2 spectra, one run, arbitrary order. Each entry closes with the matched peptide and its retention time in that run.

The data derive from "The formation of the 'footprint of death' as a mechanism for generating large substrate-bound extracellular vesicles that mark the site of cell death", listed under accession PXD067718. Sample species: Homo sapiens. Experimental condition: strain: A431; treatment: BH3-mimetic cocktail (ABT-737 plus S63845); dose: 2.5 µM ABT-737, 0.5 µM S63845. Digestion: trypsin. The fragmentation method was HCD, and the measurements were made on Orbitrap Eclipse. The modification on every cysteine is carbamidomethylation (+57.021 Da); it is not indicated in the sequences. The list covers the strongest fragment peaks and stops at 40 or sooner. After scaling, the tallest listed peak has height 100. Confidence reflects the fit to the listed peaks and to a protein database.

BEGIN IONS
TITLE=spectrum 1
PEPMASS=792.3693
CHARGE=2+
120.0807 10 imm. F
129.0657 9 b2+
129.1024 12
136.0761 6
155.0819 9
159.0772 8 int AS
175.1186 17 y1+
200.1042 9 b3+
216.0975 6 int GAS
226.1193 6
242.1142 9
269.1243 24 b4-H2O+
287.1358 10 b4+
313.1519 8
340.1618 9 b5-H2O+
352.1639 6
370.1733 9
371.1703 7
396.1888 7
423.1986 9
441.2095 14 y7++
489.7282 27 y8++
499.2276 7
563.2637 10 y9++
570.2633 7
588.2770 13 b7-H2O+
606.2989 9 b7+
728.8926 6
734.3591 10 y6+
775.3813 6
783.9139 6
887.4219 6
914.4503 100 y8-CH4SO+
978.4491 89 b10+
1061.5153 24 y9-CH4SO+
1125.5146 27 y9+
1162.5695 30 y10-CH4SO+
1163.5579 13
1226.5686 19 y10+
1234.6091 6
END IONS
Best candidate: AGASATFPM(ox)QCSALR, fairly confident; alternatively AGASATFP(ox)MQCSALR, doubtful
The fragments leave the site open.
RT (min): 25.9

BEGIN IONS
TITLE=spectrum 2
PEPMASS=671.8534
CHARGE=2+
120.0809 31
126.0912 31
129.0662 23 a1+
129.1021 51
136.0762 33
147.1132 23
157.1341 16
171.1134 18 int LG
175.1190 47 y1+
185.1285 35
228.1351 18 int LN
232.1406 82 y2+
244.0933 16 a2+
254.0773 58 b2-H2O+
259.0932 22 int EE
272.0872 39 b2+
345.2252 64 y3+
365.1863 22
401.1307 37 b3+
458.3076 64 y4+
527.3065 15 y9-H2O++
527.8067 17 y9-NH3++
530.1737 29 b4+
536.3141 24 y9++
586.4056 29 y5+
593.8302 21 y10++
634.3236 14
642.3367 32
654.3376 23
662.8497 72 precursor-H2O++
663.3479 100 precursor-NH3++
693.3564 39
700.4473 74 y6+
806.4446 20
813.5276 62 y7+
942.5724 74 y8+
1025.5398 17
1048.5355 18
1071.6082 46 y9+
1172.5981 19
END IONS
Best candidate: (ac)-NDEELNKLLGR, fairly confident
RT (min): 34.6